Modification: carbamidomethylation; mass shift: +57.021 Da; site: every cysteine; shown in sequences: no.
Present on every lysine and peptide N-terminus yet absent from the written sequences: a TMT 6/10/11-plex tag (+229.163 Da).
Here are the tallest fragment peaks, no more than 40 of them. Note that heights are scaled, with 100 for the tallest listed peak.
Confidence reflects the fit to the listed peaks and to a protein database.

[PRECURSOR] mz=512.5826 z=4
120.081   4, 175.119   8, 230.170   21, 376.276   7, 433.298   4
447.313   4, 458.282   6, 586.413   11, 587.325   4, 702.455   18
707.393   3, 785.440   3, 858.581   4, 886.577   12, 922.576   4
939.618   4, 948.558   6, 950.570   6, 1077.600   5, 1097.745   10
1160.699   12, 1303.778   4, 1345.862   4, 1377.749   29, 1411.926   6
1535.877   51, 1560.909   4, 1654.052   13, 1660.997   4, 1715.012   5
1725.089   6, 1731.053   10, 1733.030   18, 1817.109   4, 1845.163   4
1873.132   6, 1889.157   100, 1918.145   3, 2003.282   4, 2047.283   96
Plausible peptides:
* KDFTPGKPLK, 75%
Ion assignments:
120.081   4 (imm F), 175.119   8 (?), 230.170   21 (tag ion), 376.276   7 (y1+), 433.298   4 (?)
447.313   4 (?), 458.282   6 (?), 586.413   11 (y3+), 587.325   4 (?), 702.455   18 (b2+)
707.393   3 (?), 785.440   3 (?), 858.581   4 (?), 886.577   12 (?), 922.576   4 (a4+)
939.618   4 (?), 948.558   6 (?), 950.570   6 (b4+), 1077.600   5 (?), 1097.745   10 (y6+)
1160.699   12 (?), 1303.778   4 (?), 1345.862   4 (y8+), 1377.749   29 (?), 1411.926   6 (?)
1535.877   51 (?), 1560.909   4 (?), 1654.052   13 (?), 1660.997   4 (?), 1715.012   5 (?)
1725.089   6 (?), 1731.053   10 (?), 1733.030   18 (?), 1817.109   4 (?), 1845.163   4 (?)
1873.132   6 (?), 1889.157   100 (?), 1918.145   3 (?), 2003.282   4 (?), 2047.283   96 (?)

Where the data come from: The sample material stems from Homo sapiens. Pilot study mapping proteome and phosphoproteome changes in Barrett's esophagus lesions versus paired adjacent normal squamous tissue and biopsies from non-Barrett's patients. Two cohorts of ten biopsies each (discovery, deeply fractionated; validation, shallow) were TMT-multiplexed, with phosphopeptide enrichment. Sample details: material: esophageal biopsy; multiplexed: Barrett's esophagus, paired adjacent normal and non-Barrett's control biopsies. Digestion of the proteins employed trypsin. Spectra from Q Exactive HF-X. Charge deconvolution was applied to those fragments whose charge was readable.